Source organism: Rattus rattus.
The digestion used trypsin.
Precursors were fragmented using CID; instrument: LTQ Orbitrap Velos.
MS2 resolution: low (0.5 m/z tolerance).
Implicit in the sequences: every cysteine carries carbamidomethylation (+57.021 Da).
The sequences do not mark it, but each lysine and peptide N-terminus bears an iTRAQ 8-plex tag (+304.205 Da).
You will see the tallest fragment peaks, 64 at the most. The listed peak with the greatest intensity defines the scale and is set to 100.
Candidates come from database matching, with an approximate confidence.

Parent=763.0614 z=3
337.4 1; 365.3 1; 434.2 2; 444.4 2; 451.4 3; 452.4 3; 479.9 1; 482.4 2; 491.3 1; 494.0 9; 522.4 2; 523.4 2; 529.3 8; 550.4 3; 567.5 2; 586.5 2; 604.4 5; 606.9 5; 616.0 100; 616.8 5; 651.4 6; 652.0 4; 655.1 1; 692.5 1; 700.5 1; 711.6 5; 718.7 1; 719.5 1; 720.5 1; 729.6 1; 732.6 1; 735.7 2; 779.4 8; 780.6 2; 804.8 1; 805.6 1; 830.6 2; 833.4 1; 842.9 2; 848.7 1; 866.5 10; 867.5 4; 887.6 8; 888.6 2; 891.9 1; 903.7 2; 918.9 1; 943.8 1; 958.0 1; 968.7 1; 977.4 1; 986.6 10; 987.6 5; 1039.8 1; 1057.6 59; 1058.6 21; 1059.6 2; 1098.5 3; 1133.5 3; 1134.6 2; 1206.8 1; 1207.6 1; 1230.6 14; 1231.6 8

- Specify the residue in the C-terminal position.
  R, that is, arginine.

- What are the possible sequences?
  ADLPEGVAPPGLSPAEFCR (prob. 99%)

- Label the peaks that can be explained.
  494.0 [b7++]; 604.4 [b3]; 606.9 [y11-H2O++]; 616.0 [y11++]; 651.4 [y12++]; 711.6 [b12++]; 779.4 [y6]; 780.6 [y6 isotope]; 866.5 [y7]; 867.5 [y7 isotope]; 887.6 [b6]; 888.6 [b6 isotope]; 903.7 [b16++]; 986.6 [b7]; 987.6 [b7 isotope]; 1057.6 [b8]; 1058.6 [b8 isotope]; 1133.5 [y10]; 1134.6 [y10 isotope]; 1230.6 [y11]; 1231.6 [y11 isotope]

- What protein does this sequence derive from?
  Mitochondrial Rho GTPase 2 (Rhot2, Q7TSA0, Rattus norvegicus), residues 530 to 548.

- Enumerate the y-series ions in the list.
  y6, y7, y10, y11 and y12.

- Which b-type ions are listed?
  b3, b6, b7, b8, b12 and b16.

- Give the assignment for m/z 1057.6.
  The peak at m/z 1057.6 is b8: the first 8 residues (ADLPEGVA), charge 1+.